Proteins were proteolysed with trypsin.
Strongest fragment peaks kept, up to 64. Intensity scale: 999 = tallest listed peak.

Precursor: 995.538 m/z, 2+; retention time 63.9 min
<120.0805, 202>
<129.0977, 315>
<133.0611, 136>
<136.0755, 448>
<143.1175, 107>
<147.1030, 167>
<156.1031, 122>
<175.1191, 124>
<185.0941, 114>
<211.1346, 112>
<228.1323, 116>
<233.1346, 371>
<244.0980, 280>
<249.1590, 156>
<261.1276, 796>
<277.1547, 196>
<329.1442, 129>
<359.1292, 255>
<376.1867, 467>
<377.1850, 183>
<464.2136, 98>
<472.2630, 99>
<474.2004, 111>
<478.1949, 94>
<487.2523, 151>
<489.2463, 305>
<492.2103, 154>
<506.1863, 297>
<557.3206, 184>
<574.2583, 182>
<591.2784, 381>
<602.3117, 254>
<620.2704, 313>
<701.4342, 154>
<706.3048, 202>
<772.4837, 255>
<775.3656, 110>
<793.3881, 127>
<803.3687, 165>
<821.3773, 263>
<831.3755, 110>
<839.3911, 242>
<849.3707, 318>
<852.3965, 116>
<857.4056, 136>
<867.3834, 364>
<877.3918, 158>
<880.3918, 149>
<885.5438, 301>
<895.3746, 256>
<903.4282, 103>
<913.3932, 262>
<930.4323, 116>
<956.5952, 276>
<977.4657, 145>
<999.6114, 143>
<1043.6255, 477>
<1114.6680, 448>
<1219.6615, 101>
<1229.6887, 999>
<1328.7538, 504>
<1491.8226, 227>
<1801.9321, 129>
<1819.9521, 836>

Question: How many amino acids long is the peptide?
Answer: Peptide length = 20 residues.

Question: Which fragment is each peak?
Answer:
| m/z | ion |
|---|---|
| 136.0755 | Y immonium |
| 143.1175 | a2 |
| 175.1191 | y1 |
| 329.1442 | internal PSGS |
| 492.2103 | internal PSGSY |
| 591.2784 | internal PSGSYV |
| 701.4342 | y6 |
| 885.5438 | y8 |
| 956.5952 | y9 |
| 1043.6255 | y10 |
| 1114.6680 | y11 |
| 1229.6887 | y12 |
| 1328.7538 | y13 |
| 1491.8226 | y14 |
| 1801.9321 | y18-H2O |
| 1819.9521 | y18 |

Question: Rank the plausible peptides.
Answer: GIPSGSYVDASALAVIQSVR (99%)

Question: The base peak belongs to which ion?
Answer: The ion observed at m/z 1229.6887 is y12. It represents the last 12 residues (DASALAVIQSVR), charge 1+.

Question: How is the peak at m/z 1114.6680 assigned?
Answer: mz=1114.6680; ion=y11; description=the last 11 residues (ASALAVIQSVR), charge 1+

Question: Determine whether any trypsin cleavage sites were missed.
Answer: Missed cleavages: none.